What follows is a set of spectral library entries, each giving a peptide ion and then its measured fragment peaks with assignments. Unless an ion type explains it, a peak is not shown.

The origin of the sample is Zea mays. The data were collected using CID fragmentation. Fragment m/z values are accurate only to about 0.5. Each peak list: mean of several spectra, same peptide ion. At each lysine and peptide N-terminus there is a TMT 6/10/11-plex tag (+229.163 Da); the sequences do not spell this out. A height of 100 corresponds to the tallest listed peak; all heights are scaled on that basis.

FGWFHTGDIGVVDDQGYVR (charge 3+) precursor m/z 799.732
274.10 <3.1> y2
377.28 <3.5> b1
452.71 <8.2> b5++
503.47 <11.5> b6++
531.75 <5.1> b7++
589.54 <100.0> b8++
620.39 <13.6> b3
622.27 <33.3> y5
637.04 <10.6> b9-H2O++
646.00 <42.9> b9++
665.33 <17.0> b10-H2O++
674.54 <65.9> b10++ or y18+++
715.12 <15.1> b11-H2O++
723.84 <41.4> b11++
737.39 <18.5> y6
764.53 <13.1> b12-H2O++
767.39 <26.0> b4
768.44 <10.4> b4 isotope
821.84 <9.8> b13-H2O++
831.41 <14.3> b13++
852.37 <27.0> y7
853.41 <11.6> y7 isotope
888.29 <16.0> b14++
889.63 <10.8> y16++
904.45 <13.8> b5
905.42 <6.5> b5 isotope
951.39 <47.4> y8
987.44 <3.6> b6-H2O
1050.46 <13.5> y9
1051.46 <5.9> y9 isotope
1107.56 <52.5> y10
1108.69 <18.7> y10 isotope
1111.98 <7.0> b18++
1220.59 <14.9> y11
1221.62 <5.1> y11 isotope
1392.74 <5.5> y13
1393.57 <2.9> y13 isotope
1493.77 <5.5> y14
Assignment confidence: near certain